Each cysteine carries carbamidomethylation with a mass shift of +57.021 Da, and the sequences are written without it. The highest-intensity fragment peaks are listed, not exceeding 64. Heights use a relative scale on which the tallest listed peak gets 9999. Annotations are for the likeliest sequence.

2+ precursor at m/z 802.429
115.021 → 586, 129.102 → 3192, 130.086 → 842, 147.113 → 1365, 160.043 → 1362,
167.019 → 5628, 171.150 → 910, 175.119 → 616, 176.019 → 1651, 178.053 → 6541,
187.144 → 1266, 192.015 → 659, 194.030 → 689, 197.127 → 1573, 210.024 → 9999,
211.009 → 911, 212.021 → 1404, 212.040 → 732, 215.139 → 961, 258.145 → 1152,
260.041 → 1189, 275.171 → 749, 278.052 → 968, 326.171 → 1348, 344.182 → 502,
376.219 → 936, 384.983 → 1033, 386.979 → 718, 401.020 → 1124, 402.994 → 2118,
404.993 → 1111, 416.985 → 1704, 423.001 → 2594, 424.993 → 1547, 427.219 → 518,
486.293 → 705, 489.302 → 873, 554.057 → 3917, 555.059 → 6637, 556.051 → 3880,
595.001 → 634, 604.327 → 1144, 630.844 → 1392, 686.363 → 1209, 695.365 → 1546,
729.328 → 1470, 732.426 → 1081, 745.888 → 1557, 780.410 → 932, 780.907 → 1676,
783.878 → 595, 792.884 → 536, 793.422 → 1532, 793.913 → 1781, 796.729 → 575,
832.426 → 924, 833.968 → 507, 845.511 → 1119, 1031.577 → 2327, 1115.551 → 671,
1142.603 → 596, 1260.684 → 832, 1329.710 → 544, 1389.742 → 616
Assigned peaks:
ion	m/z
y1-H2O+	129.102
y1-NH3+	130.086
y1+	147.113
a2+	187.144
b2-H2O+	197.127
b2+	215.139
y2-NH3+	258.145
y2+	275.171
b3-H2O+	326.171
b3+	344.182
y3+	376.219
b4-H2O+	427.219
y4+	489.302
y5+	604.327
y11++	630.844
y12-H2O++	686.363
y12++	695.365
y6+	732.426
y13++	745.888
precursor-H2O++	793.422
precursor-NH3++	793.913
y7+	845.511
y9+	1031.577
b10+	1115.551
y10-NH3+	1142.603
y11+	1260.684
Peptide: LTETQGELKDLTQK (99%)
Elemental formula: C68H118N18O26; Calculated monoisotopic mass: 1602.8465 Da; Cleavages seen: 11 of 13; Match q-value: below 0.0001; Measured neutral mass: 1602.843 Da

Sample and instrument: Species in the dataset: Homo sapiens and Mus musculus. The proteins had been digested by trypsin. Instrument | Q Exactive.